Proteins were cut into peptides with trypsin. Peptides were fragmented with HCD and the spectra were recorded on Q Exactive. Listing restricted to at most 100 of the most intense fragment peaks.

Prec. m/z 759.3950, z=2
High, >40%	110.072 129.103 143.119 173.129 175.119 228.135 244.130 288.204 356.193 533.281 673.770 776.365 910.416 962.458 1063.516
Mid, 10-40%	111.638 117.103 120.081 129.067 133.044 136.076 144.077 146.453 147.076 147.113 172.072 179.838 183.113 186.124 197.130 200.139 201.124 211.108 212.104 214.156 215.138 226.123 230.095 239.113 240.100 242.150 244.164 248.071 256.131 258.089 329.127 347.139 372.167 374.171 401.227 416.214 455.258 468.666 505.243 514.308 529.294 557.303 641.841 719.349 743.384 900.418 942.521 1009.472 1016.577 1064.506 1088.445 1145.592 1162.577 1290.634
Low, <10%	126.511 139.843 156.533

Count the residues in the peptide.
Number of residues: 14.

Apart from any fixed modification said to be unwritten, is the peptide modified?
None to report.

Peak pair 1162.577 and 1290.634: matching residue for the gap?
Here the gap is 128.057, a match for glutamine (Q) with its residue mass of 128.059.

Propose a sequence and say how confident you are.
VQQVTSVGGEPNFR, confident

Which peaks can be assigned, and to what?
175.119: y1 | 533.281: y4 | 719.349: y6 | 776.365: y7 | 962.458: y9 | 1063.516: y10 | 1162.577: y11 | 1290.634: y12 | 228.135: b2 | 356.193: b3 | 455.258: b4 | 211.108: b2-NH3 | 200.139: a2 | 244.130: internal SVG | 416.214: internal QVTS | 120.081: immonium F

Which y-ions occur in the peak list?
y1, y4, y6, y7, y9, y10, y11 and y12.